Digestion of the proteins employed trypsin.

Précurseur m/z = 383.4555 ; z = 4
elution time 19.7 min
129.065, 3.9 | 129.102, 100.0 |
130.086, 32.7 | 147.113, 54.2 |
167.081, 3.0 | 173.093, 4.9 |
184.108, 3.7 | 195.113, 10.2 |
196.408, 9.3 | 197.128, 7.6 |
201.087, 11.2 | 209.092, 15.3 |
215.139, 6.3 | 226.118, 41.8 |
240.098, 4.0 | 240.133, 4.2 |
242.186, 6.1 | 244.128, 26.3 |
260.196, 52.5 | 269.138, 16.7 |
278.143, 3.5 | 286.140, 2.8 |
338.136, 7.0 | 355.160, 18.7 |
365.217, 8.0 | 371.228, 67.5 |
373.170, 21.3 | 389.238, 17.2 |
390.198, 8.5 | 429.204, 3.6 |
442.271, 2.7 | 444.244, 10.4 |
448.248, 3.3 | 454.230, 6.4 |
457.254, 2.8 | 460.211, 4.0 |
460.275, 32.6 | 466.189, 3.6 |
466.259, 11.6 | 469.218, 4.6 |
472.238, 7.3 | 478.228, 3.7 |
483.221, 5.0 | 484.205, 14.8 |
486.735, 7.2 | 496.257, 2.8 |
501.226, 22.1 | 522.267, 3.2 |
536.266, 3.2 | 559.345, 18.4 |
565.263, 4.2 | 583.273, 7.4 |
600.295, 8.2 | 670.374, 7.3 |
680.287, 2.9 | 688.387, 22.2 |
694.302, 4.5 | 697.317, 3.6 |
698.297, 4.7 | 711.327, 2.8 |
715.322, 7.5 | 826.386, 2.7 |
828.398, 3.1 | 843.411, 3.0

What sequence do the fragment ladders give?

The 4+ precursor at m/z 383.4555 corresponds to a neutral mass of 1529.793 Da.

y ions read from the C-terminal end; the starting point is water plus a proton (19.018):
y1 147.113: +128.095 = K
y2 260.196: +113.083 = L/I
y3 389.238: +129.042 = E
y4 460.275: +71.037 = A
y5 559.345: +99.070 = V
y6 688.387: +129.042 = E
From: last y ion; to: whole peptide (MH+); difference: 842.41 = an unassigned stretch

b fragments, read from the N-terminus, starting with one proton (1.007):
b2 244.128: +243.121 = a gap that could be D + K, or G + W, or R + S
b3 373.170: +129.042 = E
b4 501.226: +128.056 = Q
b5 600.295: +99.069 = V
b6 715.322: +115.027 = D
b7 843.411: +128.089 = K

Partial sequence: [243.121]EQVDKEVAELK. Mass does not tell L from I, so L stands for either.

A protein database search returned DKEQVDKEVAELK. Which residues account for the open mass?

- DK: calculated 243.122, observed 243.121
The whole peptide comes to 1529.794 Da, against 1529.793 measured.

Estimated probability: 99%
Labelled peaks: 147.113 is y1+; 260.196 is y2+; 389.238 is y3+; 460.275 is y4+; 559.345 is y5+; 688.387 is y6+; 466.259 is y8++; 244.128 is b2+; 373.170 is b3+; 501.226 is b4+; 600.295 is b5+; 715.322 is b6+; 843.411 is b7+; 486.735 is b8++; 536.266 is b9++; 129.102 is y1-H2O+; 130.086 is y1-NH3+; 242.186 is y2-H2O+; 371.228 is y3-H2O+; 442.271 is y4-H2O+; 670.374 is y6-H2O+; 457.254 is y8-H2O++; 226.118 is b2-H2O+; 355.160 is b3-H2O+; 483.221 is b4-H2O+; 484.205 is b4-NH3+; 583.273 is b5-NH3+; 697.317 is b6-H2O+; 698.297 is b6-NH3+; 826.386 is b7-NH3+; 478.228 is b8-NH3++; 173.093 is int AE-CO; 201.087 is int AE; 472.238 is int VDKE